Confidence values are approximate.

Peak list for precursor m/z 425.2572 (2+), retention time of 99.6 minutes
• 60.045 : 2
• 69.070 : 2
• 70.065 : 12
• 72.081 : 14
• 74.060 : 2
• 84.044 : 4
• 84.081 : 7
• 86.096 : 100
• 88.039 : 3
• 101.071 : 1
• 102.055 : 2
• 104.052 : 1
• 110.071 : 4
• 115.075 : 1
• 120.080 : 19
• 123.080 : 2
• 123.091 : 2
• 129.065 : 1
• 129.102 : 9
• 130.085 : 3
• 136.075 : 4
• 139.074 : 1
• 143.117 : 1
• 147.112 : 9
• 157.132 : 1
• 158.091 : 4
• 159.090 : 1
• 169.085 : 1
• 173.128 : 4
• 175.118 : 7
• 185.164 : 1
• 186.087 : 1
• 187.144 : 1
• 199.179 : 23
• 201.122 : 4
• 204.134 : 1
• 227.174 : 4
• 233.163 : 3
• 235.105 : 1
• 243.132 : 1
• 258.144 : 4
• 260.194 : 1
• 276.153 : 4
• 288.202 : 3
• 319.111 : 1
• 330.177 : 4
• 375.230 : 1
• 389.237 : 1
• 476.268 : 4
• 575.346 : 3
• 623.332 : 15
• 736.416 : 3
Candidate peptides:
1) IIFSLEK (confidence 0.99)
Molecular formula: C41H68N8O11; Bond coverage: 6 of 6; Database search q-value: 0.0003; Protein: Janus kinase and microtubule interacting protein 2 (Jakmip2, D3YXK0); Residues the ladder does not order: none
Peak identities:
60.045  imm(S)
84.044  imm(E-H2O)
84.081  imm(K-NH3)
86.096  imm(L/I)
102.055  imm(E)
120.080  imm(F)
129.102  y1-H2O
130.085  y1-NH3
147.112  y1
173.128  internal-SL-CO
199.179  a2
201.122  internal-SL
227.174  b2
235.105  internal-FS
243.132  internal-LE
258.144  y2-H2O
276.153  y2
389.237  y3
476.268  y4
623.332  y5
736.416  y6

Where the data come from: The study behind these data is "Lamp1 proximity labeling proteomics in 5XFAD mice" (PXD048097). The sample derives from Mus musculus. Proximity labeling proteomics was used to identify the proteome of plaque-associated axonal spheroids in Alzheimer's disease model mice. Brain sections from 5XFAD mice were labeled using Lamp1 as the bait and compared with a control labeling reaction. Sample conditions: treatment: proximity labeling with Lamp1 bait. Peptides were produced with trypsin as the protease. Recorded with HCD fragmentation (instrument: Q Exactive).